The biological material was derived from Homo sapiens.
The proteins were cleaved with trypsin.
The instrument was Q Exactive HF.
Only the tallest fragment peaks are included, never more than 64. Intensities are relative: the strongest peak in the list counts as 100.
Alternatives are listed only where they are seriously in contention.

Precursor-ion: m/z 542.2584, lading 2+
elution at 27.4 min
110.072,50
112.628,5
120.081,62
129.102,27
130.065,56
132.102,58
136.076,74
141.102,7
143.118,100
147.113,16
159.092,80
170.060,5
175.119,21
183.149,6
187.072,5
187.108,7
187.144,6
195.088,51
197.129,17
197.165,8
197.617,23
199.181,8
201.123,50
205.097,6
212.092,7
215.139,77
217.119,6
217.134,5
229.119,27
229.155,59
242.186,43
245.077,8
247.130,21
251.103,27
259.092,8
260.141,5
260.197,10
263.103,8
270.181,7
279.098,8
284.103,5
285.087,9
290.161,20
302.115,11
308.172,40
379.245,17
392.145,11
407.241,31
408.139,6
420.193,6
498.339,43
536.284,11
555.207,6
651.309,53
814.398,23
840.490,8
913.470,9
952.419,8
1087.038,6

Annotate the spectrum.
m/z 132.102: y1+
m/z 247.130: y2+
m/z 195.088: b2+
m/z 308.172: b3+
m/z 407.241: b4+
m/z 536.284: b5+
m/z 651.309: b6+
m/z 952.419: b8+
m/z 229.119: y2-H2O+
m/z 290.161: b3-H2O+
m/z 379.245: a4+
m/z 270.181: internal GIV
m/z 110.072: H immonium
m/z 159.092: W immonium

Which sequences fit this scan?
HGIVEDWDL - 99%

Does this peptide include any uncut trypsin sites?
No missed sites.

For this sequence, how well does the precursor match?
Using the theoretical m/z of 542.2589, one obtains an error of -0.9 ppm.

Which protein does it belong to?
Actin-related protein 3 (ACTR3, P61158), residues 80 to 88.